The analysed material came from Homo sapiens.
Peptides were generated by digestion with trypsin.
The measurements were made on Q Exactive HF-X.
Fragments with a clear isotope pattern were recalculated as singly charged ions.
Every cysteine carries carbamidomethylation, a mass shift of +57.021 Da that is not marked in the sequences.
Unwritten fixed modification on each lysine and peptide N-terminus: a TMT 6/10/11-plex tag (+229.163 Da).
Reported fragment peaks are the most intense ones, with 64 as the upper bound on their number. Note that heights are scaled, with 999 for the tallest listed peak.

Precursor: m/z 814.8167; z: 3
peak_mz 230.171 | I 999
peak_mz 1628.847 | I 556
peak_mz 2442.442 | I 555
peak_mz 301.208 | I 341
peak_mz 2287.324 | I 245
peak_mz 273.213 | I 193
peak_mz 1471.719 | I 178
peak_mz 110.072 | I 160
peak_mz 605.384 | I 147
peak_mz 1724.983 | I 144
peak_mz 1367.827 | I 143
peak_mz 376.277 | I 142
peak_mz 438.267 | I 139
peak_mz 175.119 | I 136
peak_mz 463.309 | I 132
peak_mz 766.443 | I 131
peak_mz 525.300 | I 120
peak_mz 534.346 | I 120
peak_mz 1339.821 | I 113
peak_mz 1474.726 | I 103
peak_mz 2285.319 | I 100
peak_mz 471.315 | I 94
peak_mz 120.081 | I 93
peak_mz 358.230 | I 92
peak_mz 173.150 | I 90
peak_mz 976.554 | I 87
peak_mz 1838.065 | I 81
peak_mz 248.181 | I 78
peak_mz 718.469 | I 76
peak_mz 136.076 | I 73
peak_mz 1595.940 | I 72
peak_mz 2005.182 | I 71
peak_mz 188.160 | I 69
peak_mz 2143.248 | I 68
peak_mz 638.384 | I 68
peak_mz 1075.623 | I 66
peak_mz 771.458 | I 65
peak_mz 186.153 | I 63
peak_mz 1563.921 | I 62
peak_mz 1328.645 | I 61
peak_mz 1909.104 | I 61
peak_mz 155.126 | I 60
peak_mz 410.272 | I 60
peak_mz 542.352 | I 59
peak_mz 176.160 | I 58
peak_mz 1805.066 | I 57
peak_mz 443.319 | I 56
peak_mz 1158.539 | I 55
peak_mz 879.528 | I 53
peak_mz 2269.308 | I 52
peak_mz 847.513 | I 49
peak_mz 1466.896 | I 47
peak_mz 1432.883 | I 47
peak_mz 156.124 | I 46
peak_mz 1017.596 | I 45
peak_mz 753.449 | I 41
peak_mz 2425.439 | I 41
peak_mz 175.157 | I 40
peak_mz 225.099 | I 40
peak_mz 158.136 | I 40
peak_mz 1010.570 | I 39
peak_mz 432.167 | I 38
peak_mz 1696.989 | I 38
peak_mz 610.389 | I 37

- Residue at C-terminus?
  K, that is, lysine.

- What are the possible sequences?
  AHSIQIMKVEEIAASK [0.99]

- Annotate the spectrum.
  - 110.072: imm(H)
- 230.171: intact tag
- 273.213: a(1)+
- 301.208: b(1)+
- 376.277: y(1)+
- 410.272: a(2)+
- 438.267: b(2)+
- 463.309: y(2)+
- 525.300: b(3)+
- 534.346: y(3)+
- 605.384: y(4)+
- 610.389: a(4)+
- 638.384: b(4)+
- 718.469: y(5)+
- 766.443: b(5)+
- 847.513: y(6)+
- 879.528: b(6)+
- 976.554: y(7)+
- 1010.570: b(7)+
- 1075.623: y(8)+
- 1367.827: b(8)+
- 1432.883: y(9)+
- 1466.896: b(9)+
- 1563.921: y(10)+
- 1595.940: b(10)+
- 1696.989: a(11)+
- 1724.983: b(11)+
- 1805.066: y(12)+
- 1838.065: b(12)+
- 1909.104: b(13)+
- 2005.182: y(14)+
- 2442.442: p+